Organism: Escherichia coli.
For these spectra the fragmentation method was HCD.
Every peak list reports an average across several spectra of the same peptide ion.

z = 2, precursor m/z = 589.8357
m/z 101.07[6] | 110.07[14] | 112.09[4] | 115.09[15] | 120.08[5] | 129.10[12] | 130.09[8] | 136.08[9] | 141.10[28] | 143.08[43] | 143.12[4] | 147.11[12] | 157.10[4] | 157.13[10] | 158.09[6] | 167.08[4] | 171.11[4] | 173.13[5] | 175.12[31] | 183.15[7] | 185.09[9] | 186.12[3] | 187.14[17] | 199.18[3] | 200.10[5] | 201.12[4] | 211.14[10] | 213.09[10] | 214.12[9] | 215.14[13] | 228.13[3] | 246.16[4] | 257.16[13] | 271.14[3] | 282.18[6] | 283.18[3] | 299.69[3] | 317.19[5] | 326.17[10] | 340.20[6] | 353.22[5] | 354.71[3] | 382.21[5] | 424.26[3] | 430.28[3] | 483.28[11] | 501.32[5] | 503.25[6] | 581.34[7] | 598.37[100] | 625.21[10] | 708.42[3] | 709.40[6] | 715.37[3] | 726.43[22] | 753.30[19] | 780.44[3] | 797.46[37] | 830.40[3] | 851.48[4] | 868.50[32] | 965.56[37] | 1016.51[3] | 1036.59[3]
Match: AAAPAAQPALAAR, very strong
Molecular formula: C51H87N17O15
Monoisotopic mass: 1177.6568 Da
Cleavages seen: 11 of 12
From protein: Dihydrolipoyllysine-residue succinyltransferase component of 2-oxoglutarate dehydrogenase complex (sucB, P0AFG6)
Taxon: Escherichia coli
Interpreted peaks: {"y1": 175.12, "y2": 246.16, "y3": 317.19, "y4": 430.28, "y5": 501.32, "y6": 598.37, "y6++": 299.69, "y7": 726.43, "y8": 797.46, "y9": 868.50, "y10": 965.56, "y10++": 483.28, "y11": 1036.59, "b2": 143.08, "b3": 214.12, "b5": 382.21, "y1-NH3": 158.09, "y7-NH3": 709.40, "y8-NH3": 780.44, "y9-NH3": 851.48, "a2": 115.09, "a3": 186.12, "internal-AQ": 200.10, "internal-AAQ": 271.14, "internal-PAL": 282.18, "internal-PALA": 353.22, "internal-PALAA": 424.26, "imm. Q": 101.07, "imm. R-NH3": 112.09}